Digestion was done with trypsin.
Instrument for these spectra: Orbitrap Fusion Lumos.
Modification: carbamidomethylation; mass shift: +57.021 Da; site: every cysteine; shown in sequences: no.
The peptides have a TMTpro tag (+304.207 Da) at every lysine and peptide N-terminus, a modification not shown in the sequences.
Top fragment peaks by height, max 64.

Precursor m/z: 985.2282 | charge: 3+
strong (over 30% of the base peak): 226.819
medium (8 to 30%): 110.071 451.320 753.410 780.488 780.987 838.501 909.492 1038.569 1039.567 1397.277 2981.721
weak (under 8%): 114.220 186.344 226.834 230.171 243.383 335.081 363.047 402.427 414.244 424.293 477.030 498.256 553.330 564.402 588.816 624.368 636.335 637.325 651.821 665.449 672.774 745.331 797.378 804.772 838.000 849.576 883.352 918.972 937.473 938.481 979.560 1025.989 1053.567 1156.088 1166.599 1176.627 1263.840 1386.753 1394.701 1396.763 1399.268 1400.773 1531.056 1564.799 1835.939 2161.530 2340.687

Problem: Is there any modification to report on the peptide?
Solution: No, none to report.

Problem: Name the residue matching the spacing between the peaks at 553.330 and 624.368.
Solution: Here the gap is 71.038, a match for alanine (A) with its residue mass of 71.037.

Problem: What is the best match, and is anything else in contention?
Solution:
1. FTAEGVQEIDYKDIATLK [0.99]

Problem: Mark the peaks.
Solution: a1 (424.293) | y1 (451.320) | b2 (553.330) | y2 (564.402) | b3 (624.368) | y3 (665.449) | b4 (753.410) | y8++ (780.488) | y8++ isotope (780.987) | y9++ (838.000) | y9++ isotope (838.501) | y5 (849.576) | b6 (909.492) | precursor-NH3+++ (979.560) | b8 (1166.599) | b10 (1394.701)
Likely interfering peptide: MAEGPFPEHYEPFETPLGTNPLHPNVISNPAAR [z=4] - y4 (414.244) | b3 (636.335) | b6 (937.473) | y10 (1038.569)